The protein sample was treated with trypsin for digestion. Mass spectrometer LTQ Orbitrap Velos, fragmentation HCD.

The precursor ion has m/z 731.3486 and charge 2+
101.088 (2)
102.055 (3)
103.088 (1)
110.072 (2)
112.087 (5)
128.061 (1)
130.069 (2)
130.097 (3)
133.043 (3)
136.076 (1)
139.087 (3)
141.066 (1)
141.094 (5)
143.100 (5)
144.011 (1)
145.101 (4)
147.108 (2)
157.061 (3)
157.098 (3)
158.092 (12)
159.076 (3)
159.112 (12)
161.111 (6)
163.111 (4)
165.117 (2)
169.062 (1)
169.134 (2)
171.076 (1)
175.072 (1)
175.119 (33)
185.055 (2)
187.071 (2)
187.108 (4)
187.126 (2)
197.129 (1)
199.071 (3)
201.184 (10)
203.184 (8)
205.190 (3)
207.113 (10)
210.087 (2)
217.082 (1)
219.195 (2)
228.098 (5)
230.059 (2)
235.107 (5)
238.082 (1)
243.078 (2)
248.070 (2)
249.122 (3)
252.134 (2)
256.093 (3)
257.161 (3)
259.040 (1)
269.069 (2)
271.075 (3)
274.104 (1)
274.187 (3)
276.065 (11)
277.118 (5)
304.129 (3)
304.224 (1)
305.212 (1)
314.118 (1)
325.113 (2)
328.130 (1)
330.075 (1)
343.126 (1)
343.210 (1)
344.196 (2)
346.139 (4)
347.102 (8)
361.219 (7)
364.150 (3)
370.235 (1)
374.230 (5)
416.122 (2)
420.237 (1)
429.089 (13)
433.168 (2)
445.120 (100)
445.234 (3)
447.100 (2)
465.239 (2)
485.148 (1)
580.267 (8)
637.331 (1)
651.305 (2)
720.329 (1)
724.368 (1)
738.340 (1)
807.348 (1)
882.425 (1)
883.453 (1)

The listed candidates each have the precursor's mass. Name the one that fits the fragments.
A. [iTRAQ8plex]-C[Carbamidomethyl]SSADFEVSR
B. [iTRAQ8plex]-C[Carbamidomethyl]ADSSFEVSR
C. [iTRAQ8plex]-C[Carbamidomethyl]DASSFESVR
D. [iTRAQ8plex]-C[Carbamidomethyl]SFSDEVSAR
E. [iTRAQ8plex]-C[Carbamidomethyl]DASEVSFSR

Option C, [iTRAQ8plex]-C[Carbamidomethyl]DASSFESVR.

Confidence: 99%
Identified fragments: 175.12 is y1, 158.09 is y1-NH3, 580.27 is b2, 361.22 is y3, 112.09 is immonium R-NH3, 133.04 is immonium C(cam), 274.19 is y2, 257.16 is y2-NH3, 102.06 is immonium E, 465.24 is b1, 651.31 is b3, 344.20 is y3-NH3, 882.43 is y8, 305.21 is tag ion, 724.37 is y6, 807.35 is b5-H2O, 637.33 is y5, 343.21 is y3-H2O, 720.33 is b4-H2O, 738.34 is b4